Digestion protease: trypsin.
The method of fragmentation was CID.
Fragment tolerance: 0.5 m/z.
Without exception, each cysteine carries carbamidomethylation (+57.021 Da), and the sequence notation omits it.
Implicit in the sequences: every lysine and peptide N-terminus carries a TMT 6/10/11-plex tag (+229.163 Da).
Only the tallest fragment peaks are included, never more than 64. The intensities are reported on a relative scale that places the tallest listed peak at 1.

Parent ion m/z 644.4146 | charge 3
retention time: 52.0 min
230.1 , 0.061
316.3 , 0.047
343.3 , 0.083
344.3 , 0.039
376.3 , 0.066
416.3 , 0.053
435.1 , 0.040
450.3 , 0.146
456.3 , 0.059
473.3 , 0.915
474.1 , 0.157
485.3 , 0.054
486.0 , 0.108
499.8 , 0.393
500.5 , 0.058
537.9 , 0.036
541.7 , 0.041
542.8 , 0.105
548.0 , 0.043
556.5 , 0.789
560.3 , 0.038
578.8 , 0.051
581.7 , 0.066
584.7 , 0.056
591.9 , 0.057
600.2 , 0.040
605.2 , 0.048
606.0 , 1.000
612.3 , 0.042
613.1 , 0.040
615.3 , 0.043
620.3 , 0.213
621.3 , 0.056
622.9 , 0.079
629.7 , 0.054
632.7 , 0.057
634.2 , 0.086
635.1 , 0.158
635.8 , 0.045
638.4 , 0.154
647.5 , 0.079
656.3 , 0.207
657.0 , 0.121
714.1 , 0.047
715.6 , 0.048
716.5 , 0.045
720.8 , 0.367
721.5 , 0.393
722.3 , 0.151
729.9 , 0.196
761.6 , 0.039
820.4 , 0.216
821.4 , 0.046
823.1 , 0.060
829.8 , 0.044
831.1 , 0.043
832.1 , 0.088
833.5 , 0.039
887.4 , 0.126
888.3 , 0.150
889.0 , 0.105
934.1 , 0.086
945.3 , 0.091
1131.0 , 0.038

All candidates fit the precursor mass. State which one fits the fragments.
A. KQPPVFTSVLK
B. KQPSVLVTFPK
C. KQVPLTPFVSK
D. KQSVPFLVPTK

Choice B (KQPSVLVTFPK).

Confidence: 99%
Interpreted peaks: 376.3 [y1], 473.3 [y2], 620.3 [y3], 721.5 [y4], 820.4 [y5], 560.3 [y8(2+)], 715.6 [b2], 450.3 [b4(2+)], 499.8 [b5(2+)], 556.5 [b6(2+)], 606.0 [b7(2+)], 656.3 [b8(2+)], 729.9 [b9(2+)], 456.3 [y2-17], 720.8 [b9-18(2+)], 638.4 [precursor-18(3+)], 474.1 [y2+i], 621.3 [y3+i], 722.3 [y4+i], 821.4 [y5+i]